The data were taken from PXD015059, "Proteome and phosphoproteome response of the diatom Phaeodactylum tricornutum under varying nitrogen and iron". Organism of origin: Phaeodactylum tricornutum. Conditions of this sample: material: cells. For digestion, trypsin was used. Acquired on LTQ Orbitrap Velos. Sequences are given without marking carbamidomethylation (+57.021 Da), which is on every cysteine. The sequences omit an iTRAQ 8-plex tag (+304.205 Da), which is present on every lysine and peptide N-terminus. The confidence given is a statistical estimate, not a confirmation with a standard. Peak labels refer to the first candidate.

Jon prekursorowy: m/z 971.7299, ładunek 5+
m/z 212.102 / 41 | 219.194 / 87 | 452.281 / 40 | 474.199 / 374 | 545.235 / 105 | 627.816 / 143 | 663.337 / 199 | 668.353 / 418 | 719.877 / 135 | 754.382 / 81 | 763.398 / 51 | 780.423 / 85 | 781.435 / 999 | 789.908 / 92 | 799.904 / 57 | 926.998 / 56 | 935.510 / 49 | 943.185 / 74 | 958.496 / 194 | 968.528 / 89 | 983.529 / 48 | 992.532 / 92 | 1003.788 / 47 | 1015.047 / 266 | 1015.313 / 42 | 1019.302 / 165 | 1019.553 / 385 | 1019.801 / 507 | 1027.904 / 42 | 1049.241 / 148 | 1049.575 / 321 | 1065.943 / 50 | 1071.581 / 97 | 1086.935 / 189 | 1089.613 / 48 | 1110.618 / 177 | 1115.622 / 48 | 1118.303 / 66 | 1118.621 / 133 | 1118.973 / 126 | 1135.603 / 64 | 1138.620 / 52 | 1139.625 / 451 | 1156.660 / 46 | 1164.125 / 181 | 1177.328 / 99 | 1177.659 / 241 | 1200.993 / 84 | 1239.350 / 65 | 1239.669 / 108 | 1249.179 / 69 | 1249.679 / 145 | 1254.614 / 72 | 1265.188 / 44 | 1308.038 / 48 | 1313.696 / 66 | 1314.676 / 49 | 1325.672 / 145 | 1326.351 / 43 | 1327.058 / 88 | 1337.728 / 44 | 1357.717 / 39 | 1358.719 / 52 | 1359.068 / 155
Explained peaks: y13 2+ at 799.904; y16 2+ at 958.496; y17 2+ at 1015.047; y18 2+ at 1071.581; y19 2+ at 1135.603; y20 2+ at 1164.125; y22 2+ at 1249.179; y23 2+ at 1313.696; y25 3+ at 1049.241; y26 3+ at 1086.935; y27 3+ at 1110.618; y29 3+ at 1177.328; y30 3+ at 1200.993; y31 3+ at 1239.350; y35 3+ at 1358.719; b1 at 452.281; b3 at 668.353; b4 at 781.435; b6 at 935.510; b7 at 992.532; b8 at 1139.625; b9 at 1254.614; b10 at 1325.672; internal-PGG at 212.102; internal-PGGFD at 474.199; internal-PGGFDA at 545.235; y25 3+ isotope at 1049.575; y29 3+ isotope at 1177.659; y22 2+ isotope at 1249.679
Peptide: FTDIPGGFDALSAISKEGLGQIIGFIFFLEM(+15.99)IM(+15.99)RPIGGR
Confidence: very strong
Calculated mass: 4853.6114 Da; Precursor mass error: +0.4 ppm; Matched intensity: 60%; Bond coverage: 19 of 38; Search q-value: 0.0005; Source protein: Uncharacterized protein (PTTT1_LOCUS15334, A0A8J9T9Z0); Protein's organism: Phaeodactylum tricornutum; Precursor neutral mass: 4853.613 Da